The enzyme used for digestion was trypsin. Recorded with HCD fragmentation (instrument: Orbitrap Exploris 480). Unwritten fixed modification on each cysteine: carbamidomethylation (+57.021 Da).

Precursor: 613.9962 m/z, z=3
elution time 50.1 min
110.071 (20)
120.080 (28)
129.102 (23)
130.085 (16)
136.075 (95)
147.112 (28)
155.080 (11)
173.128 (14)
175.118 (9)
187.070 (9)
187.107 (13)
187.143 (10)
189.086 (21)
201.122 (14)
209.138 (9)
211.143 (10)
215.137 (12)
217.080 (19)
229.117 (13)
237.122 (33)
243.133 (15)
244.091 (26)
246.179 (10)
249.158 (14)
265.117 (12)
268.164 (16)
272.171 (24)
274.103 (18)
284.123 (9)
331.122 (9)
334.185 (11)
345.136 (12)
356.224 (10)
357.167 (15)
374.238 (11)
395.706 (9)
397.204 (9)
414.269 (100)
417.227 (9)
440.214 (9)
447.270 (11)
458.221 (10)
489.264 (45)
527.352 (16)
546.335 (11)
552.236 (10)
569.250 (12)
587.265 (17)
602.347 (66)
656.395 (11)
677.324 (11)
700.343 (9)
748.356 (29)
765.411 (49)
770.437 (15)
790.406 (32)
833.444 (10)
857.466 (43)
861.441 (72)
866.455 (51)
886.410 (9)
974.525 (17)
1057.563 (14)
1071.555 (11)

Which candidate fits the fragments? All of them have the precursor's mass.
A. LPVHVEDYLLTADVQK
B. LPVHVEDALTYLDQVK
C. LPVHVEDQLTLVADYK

It's B: LPVHVEDALTYLDQVK. Match counts for b and y ions: 8 for A, 14 for B and 6 for C.

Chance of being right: 99%
What each peak is: {"110.071": "Imm-H", "129.102": "y1-H2O", "130.085": "y1-NH3", "136.075": "Imm-Y", "147.112": "y1", "187.070": "internal-DA", "187.143": "internal-LT-CO", "201.122": "internal-VE-CO", "211.143": "b2", "215.137": "internal-LT", "229.117": "internal-VE", "237.122": "internal-TY-CO", "244.091": "internal-DQ", "246.179": "y2", "265.117": "internal-TY", "334.185": "internal-PVH", "356.224": "y3-H2O", "374.238": "y3", "395.706": "b7++", "447.270": "b4", "489.264": "y4", "546.335": "b5", "602.347": "y5", "677.324": "internal-PVHVED", "765.411": "y6", "790.406": "b7", "833.444": "a8", "861.441": "b8", "866.455": "y7", "974.525": "b9", "1057.563": "b10-H2O"}
Likely co-fragmented peptide: SEGALELADVSNELPGLK (3+), giving b2 217.080, b3 274.103, b4 345.136, y4 414.269, b5 458.221, y5 527.352, b6 587.265, y6 656.395, b7 700.343, y7 770.437, y8 857.466, b9 886.410, y10 1071.555